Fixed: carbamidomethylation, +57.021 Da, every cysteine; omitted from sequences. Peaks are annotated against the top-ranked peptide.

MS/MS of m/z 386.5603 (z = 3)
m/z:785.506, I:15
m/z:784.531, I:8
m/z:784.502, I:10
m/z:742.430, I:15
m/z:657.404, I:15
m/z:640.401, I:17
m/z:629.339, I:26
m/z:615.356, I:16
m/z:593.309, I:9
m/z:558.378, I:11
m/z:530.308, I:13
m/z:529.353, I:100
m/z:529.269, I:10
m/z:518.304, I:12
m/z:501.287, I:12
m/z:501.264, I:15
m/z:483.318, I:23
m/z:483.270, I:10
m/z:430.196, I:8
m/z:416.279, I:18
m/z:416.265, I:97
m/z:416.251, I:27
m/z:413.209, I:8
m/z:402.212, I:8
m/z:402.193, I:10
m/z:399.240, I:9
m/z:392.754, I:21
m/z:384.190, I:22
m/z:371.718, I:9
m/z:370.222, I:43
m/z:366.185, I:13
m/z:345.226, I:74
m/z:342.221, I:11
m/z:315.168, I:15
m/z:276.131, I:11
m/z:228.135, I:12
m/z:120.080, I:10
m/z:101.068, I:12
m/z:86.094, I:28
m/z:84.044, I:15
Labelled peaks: y3 (345.226); y4 (416.265); y5 (529.353); y6 (657.404); b2 (228.135); b3 (315.168); b4 (402.193); b5 (501.264); y4-NH3 (399.240); y7-NH3²⁺ (370.222); b4-H2O (384.190); Q-NH3 immonium (84.044); L/I immonium (86.094)
Peptide call: LNSSVQLAGLR
Estimated confidence: very high, 99%
Modifications: none
Molecular formula: C49H88N16O16
Calculated mass: 1156.6564 Da
Explained intensity: 56%
Backbone bonds with an ion: 7 of 10
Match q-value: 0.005
From protein: Armadillo repeat-containing X-linked protein 3 (ARMCX3, Q9UH62)
Organism: Homo sapiens
Order taken from the database: L1-N2, G9-R11

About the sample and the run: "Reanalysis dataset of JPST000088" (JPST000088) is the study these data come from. Source species: Homo sapiens. Proteolysis: trypsin. Tandem mass spectra were obtained on TripleTOF 5600.